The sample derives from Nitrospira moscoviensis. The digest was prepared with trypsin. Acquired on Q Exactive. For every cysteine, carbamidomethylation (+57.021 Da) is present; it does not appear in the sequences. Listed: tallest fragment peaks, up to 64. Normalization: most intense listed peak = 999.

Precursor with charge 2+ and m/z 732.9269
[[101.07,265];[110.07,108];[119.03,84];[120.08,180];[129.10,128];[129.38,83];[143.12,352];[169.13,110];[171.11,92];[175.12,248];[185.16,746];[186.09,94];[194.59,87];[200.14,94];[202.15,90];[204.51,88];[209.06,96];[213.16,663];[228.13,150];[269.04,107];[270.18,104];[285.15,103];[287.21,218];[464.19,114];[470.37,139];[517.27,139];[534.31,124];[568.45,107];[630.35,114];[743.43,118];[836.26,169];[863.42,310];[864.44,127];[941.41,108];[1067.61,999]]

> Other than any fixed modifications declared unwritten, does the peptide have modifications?
No reportable modification.

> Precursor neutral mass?
That works out to 1463.839 Da: (m/z − 1.00728) × 2.

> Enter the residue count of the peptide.
Its length is 13 residues.

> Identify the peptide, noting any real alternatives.
1) LVGQPNLLIQVDR (very strong, 99%)

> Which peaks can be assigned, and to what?
y9 1067.61
a2 185.16
b2 213.16
immonium Q 101.07
y1 175.12
internal NL 228.13
y4 517.27
y9²⁺ 534.31
y6 743.43
y5 630.35
b3 270.18
internal VGQ 285.15
internal GQ 186.09
internal NL-CO 200.14

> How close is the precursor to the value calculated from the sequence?
m/z (calc) = 732.9303; error = -4.6 ppm.

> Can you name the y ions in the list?
y1, y4, y5, y6 and y9.

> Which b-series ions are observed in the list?
b2 and b3.